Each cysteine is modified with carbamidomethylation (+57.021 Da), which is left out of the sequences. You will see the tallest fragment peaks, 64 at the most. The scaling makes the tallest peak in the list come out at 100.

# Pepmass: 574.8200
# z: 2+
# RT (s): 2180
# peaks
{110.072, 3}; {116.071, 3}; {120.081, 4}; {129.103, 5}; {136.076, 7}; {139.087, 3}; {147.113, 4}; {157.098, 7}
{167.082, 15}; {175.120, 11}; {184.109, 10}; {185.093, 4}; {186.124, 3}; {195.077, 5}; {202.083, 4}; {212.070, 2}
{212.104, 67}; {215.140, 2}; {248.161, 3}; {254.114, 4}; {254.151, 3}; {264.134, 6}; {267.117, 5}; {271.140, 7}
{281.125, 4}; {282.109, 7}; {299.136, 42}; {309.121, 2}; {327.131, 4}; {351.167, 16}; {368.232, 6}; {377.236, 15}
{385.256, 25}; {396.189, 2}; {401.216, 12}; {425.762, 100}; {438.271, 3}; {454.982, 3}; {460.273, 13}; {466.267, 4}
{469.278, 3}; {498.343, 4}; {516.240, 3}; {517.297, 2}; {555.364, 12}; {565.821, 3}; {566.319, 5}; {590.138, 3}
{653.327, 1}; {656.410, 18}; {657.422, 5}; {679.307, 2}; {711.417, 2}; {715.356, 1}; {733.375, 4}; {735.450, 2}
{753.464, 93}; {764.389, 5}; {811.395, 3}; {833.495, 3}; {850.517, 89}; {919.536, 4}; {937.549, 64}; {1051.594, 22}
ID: PNSPPTGIPLR, probability 0.90
Formula: C51H85N15O15
Precursor error: -8.3 ppm
Bond coverage: 9 of 10
From protein: ATPase PAAT (PAAT, Q9H8K7)
Position in protein: 422-432
Taxon: Homo sapiens
Measured neutral mass: 1147.625 Da
Residues whose order the peaks leave open: P9-L10
Annotation:
157.10  internal SP-CO
167.08  internal SP-H2O
175.12  y1
184.11  a2
185.09  internal SP
195.08  b2-NH3
202.08  internal NS
212.10  b2
271.14  a3
281.13  b3-H2O
282.11  b3-NH3
299.14  b3
368.23  y3-NH3
377.24  y7++
385.26  y3
396.19  b4
425.76  y8++
460.27  y9-H2O++
466.27  internal PPTGI
469.28  y9++
498.34  y4
517.30  y10-H2O++
555.36  y5
565.82  parent-H2O++
656.41  y6
735.45  y7-H2O
753.46  y7
764.39  b8
833.50  y8-NH3
850.52  y8
919.54  y9-H2O
937.55  y9
1051.59  y10

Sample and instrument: Species of origin: Homo sapiens. For these spectra the fragmentation method was HCD.